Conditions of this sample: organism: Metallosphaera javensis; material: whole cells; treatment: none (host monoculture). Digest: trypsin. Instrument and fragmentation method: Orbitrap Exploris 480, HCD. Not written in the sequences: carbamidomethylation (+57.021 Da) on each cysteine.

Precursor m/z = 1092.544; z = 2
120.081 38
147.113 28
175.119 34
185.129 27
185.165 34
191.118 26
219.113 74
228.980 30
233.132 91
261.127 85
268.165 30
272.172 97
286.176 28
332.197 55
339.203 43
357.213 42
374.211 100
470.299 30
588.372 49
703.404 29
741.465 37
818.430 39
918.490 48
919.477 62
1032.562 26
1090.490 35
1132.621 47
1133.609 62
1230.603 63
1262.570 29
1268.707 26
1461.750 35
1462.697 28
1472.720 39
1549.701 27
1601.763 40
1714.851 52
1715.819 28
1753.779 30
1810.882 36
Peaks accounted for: {"147.113": "y1 +K", "588.372": "y6", "703.404": "y7 +D", "818.430": "y8 +N(deam)", "919.477": "y9 +T", "1032.562": "y10 +I", "1133.609": "y11 +T", "1461.750": "y14 +NDV", "1810.882": "y17 +DSF", "261.127": "b2 +M(ox)L", "374.211": "b3 +I", "233.132": "a2", "268.165": "ATI-H2O internal", "286.176": "ATI internal", "120.081": "Imm-F"}
Candidates, best first: {"M(ox)LIDSFNDVTITN(deam)DGATIVK": "secure, 99%"}
Modifications: oxidation on M1 and deamidation on N13 | Molecular formula: C94H154N22O35S | Calculated monoisotopic mass: 2183.0668 Da | Matched intensity: 42% | Neutral mass: 2183.073 Da | Stretches of unproven order: M1-L2, D4-F6, N7-V9, G15-V19